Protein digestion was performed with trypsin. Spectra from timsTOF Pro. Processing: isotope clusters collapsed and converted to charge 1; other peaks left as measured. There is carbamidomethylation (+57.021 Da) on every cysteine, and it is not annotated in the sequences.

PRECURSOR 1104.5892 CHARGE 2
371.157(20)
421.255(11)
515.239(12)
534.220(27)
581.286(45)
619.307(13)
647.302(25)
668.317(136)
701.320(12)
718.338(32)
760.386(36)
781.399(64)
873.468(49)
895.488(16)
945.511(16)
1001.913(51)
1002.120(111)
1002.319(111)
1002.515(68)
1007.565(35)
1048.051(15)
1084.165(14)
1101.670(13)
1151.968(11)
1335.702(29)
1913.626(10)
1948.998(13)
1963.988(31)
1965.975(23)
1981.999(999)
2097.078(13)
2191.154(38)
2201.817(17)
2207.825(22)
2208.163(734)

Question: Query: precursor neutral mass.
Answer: In daltons, 2207.164, from (m/z − 1.00728) × 2.

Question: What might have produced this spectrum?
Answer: LLPGSEYLAQELLLSCVFR (99%)

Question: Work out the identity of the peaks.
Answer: 421.255 (y3), 581.286 (y4), 668.317 (y5), 781.399 (y6), 1007.565 (y8), 1335.702 (y11), 1981.999 (y17), 1048.051 (y18 2+), 760.386 (b7), 873.468 (b8), 1963.988 (y17-H2O), 2208.163 (p), 371.157 (PGSE internal), 534.220 (PGSEY internal), 647.302 (PGSEYL internal)

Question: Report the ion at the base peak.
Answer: m/z: 1981.999 | Ion: y17 | Description: the last 17 residues (PGSEYLAQELLLSCVFR), charge 1+

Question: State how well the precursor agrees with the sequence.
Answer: theoretical_mz=1104.5903; error=-1.0 ppm.